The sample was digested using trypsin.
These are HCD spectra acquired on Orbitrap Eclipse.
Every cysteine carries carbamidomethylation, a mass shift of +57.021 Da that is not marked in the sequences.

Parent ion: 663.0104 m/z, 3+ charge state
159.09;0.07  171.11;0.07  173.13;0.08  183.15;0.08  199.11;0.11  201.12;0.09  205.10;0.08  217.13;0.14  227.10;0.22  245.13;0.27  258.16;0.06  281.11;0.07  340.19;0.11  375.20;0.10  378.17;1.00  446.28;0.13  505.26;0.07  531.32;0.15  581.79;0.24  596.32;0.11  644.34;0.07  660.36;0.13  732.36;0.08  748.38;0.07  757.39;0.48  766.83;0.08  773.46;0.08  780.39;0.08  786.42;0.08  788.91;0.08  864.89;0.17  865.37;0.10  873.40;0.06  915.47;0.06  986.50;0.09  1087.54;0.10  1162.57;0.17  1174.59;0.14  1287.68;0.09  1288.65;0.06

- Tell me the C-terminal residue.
  K, lysine.

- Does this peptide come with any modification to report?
  No, there is none to report.

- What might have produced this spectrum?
  * GLFGVPELSTAEGFHVAQK (0.99)

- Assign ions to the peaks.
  {"b2": 171.11, "int. PEL": 340.19, "b4": 375.20, "y12++": 644.34, "y14-H2O++": 748.38, "y14++": 757.39, "y7": 786.42, "y8": 915.47, "y9": 986.50, "y10": 1087.54, "y11": 1174.59, "y12": 1287.68}

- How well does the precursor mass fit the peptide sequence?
  Calculated m/z 663.0143 implies an error of -5.9 ppm.